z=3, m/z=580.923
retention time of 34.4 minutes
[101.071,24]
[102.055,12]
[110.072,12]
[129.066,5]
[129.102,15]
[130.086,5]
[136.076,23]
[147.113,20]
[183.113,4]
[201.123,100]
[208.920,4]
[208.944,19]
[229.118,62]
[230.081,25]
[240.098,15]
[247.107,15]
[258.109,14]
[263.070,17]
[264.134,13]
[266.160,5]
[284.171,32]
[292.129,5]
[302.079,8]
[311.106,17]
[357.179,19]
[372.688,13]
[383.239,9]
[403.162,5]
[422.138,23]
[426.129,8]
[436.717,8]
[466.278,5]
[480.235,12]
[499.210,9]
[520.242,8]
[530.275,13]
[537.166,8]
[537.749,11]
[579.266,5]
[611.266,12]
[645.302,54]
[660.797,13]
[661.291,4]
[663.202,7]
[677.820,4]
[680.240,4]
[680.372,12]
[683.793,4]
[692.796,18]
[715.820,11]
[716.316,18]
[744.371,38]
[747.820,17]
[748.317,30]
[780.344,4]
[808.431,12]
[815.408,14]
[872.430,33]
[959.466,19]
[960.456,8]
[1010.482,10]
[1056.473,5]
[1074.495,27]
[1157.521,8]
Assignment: VEQYM(ox)DSGAVDM(ox)VHK
Chance of being right: 0.99
Share of listed intensity explained: 81%
Bonds covered: 13 of 14
Measured neutral mass: 1739.747 Da
Residues whose order the peaks leave open: V1-E2
Peaks accounted for:
  147.113 y1
  284.171 y2
  383.239 y3
  530.275 y4
  645.302 y5
  744.371 y6
  372.688 y6++
  815.408 y7
  872.430 y8
  436.717 y8++
  959.466 y9
  480.235 y9++
  1074.495 y10
  537.749 y10++
  611.266 y11++
  692.796 y12++
  229.118 b2
  357.179 b3
  520.242 b4
  129.102 y1-H2O
  130.086 y1-NH3
  266.160 y2-H2O
  466.278 y4-CH4SO
  680.372 y6-CH4SO
  808.431 y8-CH4SO
  1056.473 y10-H2O
  1157.521 y11-CH4SO
  579.266 y11-CH4SO++
  660.797 y12-CH4SO++
  683.793 y12-H2O++
  747.820 y13-H2O++
  748.317 y13-NH3++
  201.123 a2
  129.066 GA internal
  240.098 EQ-H2O internal
  258.109 EQ internal
  263.070 M(ox)D internal
  264.134 QY-CO internal
  292.129 QY internal
  311.106 YM(ox) internal
  101.071 Imm-Q
  102.055 Imm-E
  110.072 Imm-H
  136.076 Imm-Y

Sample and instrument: The sample was obtained from Arabidopsis thaliana. Conditions of this sample: strain: Columbia-0; genotype: wild type. Digestion enzyme: trypsin. Instrument used: Q Exactive HF. Fragmentation used: HCD.